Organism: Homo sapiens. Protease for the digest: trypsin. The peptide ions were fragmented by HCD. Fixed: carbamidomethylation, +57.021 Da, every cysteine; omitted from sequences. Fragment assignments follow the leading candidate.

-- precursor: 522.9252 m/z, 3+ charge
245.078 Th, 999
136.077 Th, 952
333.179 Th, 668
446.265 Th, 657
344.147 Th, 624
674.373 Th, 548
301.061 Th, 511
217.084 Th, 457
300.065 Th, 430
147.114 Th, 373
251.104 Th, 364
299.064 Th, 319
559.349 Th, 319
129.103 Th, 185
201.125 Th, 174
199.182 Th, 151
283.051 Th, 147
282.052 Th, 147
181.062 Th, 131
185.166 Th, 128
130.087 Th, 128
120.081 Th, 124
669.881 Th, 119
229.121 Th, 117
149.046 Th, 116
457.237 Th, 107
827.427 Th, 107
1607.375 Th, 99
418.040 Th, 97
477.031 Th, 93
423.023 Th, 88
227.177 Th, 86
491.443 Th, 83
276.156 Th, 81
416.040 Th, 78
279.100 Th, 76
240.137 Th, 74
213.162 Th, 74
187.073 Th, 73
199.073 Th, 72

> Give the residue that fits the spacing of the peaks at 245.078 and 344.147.
Spacing 99.069 -> valine (V), residue mass 99.068.

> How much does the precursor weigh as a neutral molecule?
First m/z − 1.00728, then × 3: 1565.754 Da.

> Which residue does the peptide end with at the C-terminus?
Lysine, written K.

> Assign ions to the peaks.
y1 +K (147.114), y2 +E (276.156), y3 +G (333.179), y4 +L (446.265), y5 +L (559.349), y6 +D (674.373), b2 +DE (245.078), b3 +V (344.147), b4 +L (457.237), y1-H2O (129.103), y1-NH3 (130.087), a2 (217.084), int. VL-CO (185.166), int. AD (187.073), int. LL-CO (199.182), int. LS (201.125), int. VL (213.162), int. LL (227.177), int. EV (229.121), int. DY-CO (251.104), int. DY (279.100), immonium Y (136.077)

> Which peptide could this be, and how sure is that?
{"DEVLSADYDLLGEK": "99%"}

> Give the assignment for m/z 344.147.
The annotation at m/z 344.147 is b3, which stands for the first 3 residues (DEV), charge 1+.